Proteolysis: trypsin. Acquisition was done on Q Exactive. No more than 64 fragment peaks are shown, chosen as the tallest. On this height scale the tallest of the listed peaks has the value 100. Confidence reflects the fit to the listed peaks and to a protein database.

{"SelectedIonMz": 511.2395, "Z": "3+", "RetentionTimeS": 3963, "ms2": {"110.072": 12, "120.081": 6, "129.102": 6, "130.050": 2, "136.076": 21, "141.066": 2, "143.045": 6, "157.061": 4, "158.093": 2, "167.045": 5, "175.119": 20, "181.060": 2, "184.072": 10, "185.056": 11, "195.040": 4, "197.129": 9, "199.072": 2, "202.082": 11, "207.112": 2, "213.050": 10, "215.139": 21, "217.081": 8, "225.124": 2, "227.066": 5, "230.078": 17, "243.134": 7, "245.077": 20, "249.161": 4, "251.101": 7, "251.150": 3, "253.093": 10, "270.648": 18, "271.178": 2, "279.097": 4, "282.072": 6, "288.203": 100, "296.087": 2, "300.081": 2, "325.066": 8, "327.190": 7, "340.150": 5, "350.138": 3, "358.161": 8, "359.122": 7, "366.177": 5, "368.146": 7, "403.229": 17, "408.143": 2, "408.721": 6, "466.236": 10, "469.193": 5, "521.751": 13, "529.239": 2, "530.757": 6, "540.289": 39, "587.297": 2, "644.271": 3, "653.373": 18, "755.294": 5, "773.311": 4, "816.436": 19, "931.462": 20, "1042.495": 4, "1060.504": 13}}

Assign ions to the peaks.
| m/z | ion |
|---|---|
| 175.119 | y1 |
| 288.203 | y2 |
| 403.229 | y3 |
| 540.289 | y4 |
| 270.648 | y4²⁺ |
| 653.373 | y5 |
| 327.190 | y5²⁺ |
| 816.436 | y6 |
| 408.721 | y6²⁺ |
| 931.462 | y7 |
| 466.236 | y7²⁺ |
| 1060.504 | y8 |
| 530.757 | y8²⁺ |
| 587.297 | y9²⁺ |
| 230.078 | b2 |
| 359.122 | b3 |
| 158.093 | y1-NH3 |
| 271.178 | y2-NH3 |
| 1042.495 | y8-H2O |
| 521.751 | y8-H2O²⁺ |
| 213.050 | b2-NH3 |
| 202.082 | a2 |
| 215.139 | internal EL-CO |
| 217.081 | internal DE-CO |
| 225.124 | internal EL-H2O |
| 227.066 | internal DE-H2O |
| 243.134 | internal EL |
| 245.077 | internal DE |
| 251.101 | internal DY-CO |
| 251.150 | internal LH |
| 253.093 | internal HD |
| 279.097 | internal DY |
| 340.150 | internal DEL-H2O |
| 358.161 | internal DEL |
| 366.177 | internal LHD |
| 408.143 | internal EDY |
| 529.239 | internal DYLH |
| 110.072 | immonium H |
| 136.076 | immonium Y |

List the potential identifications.
  NDELEDYLHDIR (prob. 99%)

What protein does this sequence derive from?
Myosin motor domain-containing protein (DPMN_026642, A0A9D4RDQ0), residues 810 to 821.